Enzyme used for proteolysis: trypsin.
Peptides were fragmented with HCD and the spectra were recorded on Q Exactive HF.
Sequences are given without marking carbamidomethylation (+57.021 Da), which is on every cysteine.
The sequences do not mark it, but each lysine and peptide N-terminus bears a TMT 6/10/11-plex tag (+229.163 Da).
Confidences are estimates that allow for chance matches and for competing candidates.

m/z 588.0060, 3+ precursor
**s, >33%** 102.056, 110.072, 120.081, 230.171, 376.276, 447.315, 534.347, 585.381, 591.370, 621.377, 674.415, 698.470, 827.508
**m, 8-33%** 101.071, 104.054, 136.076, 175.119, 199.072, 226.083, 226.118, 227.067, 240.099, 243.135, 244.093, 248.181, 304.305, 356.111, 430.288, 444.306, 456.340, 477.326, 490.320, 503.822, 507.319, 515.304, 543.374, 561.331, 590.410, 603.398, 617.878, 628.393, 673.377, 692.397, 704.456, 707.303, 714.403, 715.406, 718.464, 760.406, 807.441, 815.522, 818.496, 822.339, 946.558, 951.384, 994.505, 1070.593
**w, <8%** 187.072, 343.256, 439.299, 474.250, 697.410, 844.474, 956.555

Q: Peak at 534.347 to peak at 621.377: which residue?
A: The separation is 87.030, consistent with serine (S) at residue mass 87.032.

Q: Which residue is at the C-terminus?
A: K, lysine.

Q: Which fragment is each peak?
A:
376.276	y(1)
621.377	y(4)
585.381	b(3)
230.171	cleaved tag
827.508	b(5)
698.470	b(4)
102.056	imm E
534.347	y(3)
447.315	y(2)
101.071	imm Q
430.288	y(2)-NH3
456.340	b(2)
807.441	y(6)
1070.593	b(7)
343.256	b(1)

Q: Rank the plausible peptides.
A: LLELEQDASSAK, 0.99
Likely also present: TIFINQPQLTK (3+, m/z 587.70): b(2) 444.306, y(2) 477.326, y(3) 590.410, b(3) 591.370, b(4) 704.456, y(4) 718.464, y(5) 815.522, b(5) 818.496, b(6) 946.558